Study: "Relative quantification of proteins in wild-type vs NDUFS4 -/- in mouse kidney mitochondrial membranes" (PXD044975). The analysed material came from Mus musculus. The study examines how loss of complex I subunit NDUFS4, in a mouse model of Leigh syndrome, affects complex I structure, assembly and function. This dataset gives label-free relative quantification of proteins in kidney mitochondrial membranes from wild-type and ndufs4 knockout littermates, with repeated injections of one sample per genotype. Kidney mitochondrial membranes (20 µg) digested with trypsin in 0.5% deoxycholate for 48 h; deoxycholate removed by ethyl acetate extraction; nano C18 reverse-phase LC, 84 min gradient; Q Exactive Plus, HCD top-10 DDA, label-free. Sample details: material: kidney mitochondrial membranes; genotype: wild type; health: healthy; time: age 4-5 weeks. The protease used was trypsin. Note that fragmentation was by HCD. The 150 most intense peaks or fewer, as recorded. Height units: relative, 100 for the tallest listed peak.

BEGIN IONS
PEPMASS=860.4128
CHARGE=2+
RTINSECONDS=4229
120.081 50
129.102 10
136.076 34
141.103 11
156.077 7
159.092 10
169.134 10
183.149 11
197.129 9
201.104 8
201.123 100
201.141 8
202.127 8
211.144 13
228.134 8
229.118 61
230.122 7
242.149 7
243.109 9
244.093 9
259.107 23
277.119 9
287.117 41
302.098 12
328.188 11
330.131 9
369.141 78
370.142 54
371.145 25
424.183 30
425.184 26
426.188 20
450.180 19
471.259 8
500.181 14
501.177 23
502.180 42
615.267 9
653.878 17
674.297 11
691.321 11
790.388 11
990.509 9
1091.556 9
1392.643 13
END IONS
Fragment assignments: 287.117 (y2 +HM) | 450.180 (y3 +Y) | 691.321 (y5 +QL) | 790.388 (y6 +V) | 990.509 (y8 +SL) | 1091.556 (y9 +T) | 1392.643 (y12 +DDA) | 229.118 (b2 +DL) | 328.188 (b3 +V) | 674.297 (y5-NH3) | 201.123 (a2) | 228.134 (int VQ) | 242.149 (int QL) | 302.098 (int DDA) | 330.131 (int VDD) | 136.076 (Imm-Y) | 202.127 (a2 iso1) | 230.122 (b2 iso1)
Interpretation: DLVDDATSLVQLYHM 0.99
Mods: none | Molecular formula: C75H118N18O26S | Precursor mass error: -4.4 ppm | Share of listed intensity explained: 41% | Organism: Mus musculus | Order not shown by the fragments: D1-L2, D4-A6, S8-L9, Q11-L12, H14-M15